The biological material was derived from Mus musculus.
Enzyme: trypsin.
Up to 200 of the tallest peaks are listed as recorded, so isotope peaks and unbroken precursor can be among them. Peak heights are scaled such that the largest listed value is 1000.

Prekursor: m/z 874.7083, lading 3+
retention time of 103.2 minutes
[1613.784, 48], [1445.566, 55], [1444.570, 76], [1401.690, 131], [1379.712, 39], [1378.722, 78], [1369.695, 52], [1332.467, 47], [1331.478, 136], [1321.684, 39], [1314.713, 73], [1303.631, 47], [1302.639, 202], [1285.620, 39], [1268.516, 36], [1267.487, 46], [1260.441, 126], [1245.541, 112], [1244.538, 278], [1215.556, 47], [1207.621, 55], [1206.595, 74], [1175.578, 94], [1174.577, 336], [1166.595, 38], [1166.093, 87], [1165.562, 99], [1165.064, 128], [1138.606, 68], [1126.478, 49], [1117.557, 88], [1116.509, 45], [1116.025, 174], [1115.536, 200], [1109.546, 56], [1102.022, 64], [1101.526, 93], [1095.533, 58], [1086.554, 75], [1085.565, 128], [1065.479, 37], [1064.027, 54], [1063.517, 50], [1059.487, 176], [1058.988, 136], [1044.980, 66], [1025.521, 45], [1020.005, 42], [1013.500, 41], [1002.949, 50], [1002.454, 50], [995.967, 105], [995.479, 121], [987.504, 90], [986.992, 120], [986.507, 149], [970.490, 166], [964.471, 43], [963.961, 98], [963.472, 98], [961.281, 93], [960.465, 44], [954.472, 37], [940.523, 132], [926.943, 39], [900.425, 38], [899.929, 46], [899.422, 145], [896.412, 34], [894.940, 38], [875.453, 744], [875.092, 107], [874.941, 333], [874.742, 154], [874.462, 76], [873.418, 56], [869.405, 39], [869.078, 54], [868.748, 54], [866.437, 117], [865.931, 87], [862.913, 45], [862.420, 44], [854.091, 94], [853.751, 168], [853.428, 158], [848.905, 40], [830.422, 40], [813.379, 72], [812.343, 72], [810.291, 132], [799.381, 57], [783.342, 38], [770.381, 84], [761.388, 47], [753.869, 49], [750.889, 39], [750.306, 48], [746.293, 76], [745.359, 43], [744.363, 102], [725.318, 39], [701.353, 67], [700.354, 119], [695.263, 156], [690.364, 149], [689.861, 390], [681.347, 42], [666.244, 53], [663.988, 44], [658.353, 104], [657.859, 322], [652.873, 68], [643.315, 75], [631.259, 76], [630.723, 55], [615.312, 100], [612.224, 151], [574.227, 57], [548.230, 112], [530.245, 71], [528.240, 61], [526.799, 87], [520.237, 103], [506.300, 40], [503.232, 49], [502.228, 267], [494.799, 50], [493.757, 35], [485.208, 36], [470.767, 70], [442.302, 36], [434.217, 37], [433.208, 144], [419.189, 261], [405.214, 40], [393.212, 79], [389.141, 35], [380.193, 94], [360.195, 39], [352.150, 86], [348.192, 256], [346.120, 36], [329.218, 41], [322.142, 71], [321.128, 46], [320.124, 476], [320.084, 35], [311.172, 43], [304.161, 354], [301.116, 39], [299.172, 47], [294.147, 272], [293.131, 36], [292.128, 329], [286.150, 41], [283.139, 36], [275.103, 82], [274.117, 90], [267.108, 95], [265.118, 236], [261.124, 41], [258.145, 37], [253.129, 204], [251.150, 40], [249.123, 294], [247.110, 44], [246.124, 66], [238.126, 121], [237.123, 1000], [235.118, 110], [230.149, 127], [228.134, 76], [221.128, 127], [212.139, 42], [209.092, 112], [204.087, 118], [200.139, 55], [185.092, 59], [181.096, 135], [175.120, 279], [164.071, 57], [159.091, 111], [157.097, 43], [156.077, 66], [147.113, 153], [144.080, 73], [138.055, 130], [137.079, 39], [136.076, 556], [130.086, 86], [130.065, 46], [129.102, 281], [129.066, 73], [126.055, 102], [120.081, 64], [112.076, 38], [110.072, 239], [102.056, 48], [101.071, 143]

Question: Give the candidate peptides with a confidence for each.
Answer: TYSWDNAQVILAGNKC[+47.9847]DM[+15.9949]EDER [highly likely, 90%]

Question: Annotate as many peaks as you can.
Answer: 237.123 is a2 | 136.076 is Y immonium | 304.161 is y2 | 175.120 is y1 | 419.189 is y3 | 265.118 is b2 | 695.263 is y5 | 101.071 is Q immonium | 1331.478 is y11 | 810.291 is y6 | 1401.690 is b13-H2O | 1260.441 is y10 | 238.126 is a2 13C | 548.230 is y4 | 159.091 is W immonium | 961.281 is y7 | 352.150 is b3 | 746.293 is y6-CH4SO | 1444.570 is y12 | 1445.566 is y12 13C | 630.723 is y10++ | 666.244 is y11++ | 102.056 is E immonium | 299.172 is int AQV | 1267.487 is y11-CH4SO | 247.110 is b2-H2O | 286.150 is y2-H2O | 137.079 is Y immonium 13C